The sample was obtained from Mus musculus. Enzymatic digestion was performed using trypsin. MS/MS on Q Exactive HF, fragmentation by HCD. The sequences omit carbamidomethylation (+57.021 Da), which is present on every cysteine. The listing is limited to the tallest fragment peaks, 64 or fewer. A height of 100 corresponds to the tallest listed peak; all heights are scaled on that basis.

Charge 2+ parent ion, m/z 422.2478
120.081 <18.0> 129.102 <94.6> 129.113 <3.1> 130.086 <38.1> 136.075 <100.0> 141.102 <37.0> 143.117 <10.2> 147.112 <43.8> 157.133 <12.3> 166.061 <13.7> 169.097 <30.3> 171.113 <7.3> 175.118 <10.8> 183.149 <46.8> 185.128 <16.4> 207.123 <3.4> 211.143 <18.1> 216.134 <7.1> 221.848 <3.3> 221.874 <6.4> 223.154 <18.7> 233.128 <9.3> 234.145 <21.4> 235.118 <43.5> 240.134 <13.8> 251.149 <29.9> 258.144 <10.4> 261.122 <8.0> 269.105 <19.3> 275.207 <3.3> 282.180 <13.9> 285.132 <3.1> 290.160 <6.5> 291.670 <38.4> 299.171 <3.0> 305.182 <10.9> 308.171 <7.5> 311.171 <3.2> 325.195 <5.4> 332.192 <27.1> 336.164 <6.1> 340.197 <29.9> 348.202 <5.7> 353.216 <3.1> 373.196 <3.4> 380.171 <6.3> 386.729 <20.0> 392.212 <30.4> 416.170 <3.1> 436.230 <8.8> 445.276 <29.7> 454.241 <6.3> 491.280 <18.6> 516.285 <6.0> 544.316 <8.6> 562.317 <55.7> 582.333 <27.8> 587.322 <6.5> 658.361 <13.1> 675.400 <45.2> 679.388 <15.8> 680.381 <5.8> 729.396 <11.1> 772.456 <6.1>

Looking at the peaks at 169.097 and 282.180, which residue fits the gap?
The residue matching the gap of 113.083 is leucine or isoleucine (L/I), residue mass 113.084.

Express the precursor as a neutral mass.
842.481 Da, i.e. (m/z − 1.00728) × 2.

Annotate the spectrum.
  147.112 y1+
  234.145 y2+
  305.182 y3+
  392.212 y4+
  491.280 y5+
  562.317 y6+
  675.400 y7+
  772.456 y8+
  386.729 y8++
  169.097 b2+
  282.180 b3+
  353.216 b4+
  129.102 y1-H2O+
  130.086 y1-NH3+
  216.134 y2-H2O+
  141.102 a2+
  240.134 internal-AVS-H2O
  258.144 internal-AVS

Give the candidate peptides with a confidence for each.
1. APLAVSASK | very high, 99%

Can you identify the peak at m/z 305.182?
Identity of m/z 305.182: y3+ - the last 3 residues (ASK), charge 1+.

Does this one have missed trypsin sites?
No.

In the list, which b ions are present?
b2, b3 and b4.

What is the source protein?
DNA topoisomerase 2-binding protein 1 (Topbp1, Q6ZQF0), residues 1016 to 1024.